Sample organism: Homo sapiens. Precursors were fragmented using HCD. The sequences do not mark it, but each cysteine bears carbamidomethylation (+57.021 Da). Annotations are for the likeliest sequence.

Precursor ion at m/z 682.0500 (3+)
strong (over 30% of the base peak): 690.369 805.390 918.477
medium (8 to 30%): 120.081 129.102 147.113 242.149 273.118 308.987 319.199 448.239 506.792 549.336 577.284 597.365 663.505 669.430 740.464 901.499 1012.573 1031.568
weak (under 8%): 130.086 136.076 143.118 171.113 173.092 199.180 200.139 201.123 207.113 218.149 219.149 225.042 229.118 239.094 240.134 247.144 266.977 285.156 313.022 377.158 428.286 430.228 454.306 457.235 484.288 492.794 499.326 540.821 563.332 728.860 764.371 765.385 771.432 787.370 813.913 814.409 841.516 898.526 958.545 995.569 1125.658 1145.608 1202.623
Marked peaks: 147.11 is y1; 218.15 is y2; 319.20 is y3; 448.24 is y4; 577.28 is y5; 690.37 is y6; 805.39 is y7; 918.48 is y8; 1031.57 is y9; 1145.61 is y10; 1202.62 is y11; 901.50 is y17++; 129.10 is y1-H2O; 130.09 is y1-NH3; 200.14 is y2-H2O; 201.12 is y2-NH3; 430.23 is y4-H2O; 787.37 is y7-H2O; 143.12 is internal VA-CO; 171.11 is internal VA; 173.09 is internal AT; 229.12 is internal LD; 273.12 is internal TGN; 285.16 is internal GNL; 428.29 is internal KSLV
Interpretation: [Acetyl]-SLKSLVATGNLLDLEETAK [medium]; alternatively SLK[Acetyl]SLVATGNLLDLEETAK [very low]
Source protein: Low density lipoprotein receptor adapter protein 1 (LDLRAP1, Q5SW96)
Location: 202-220
Species: Homo sapiens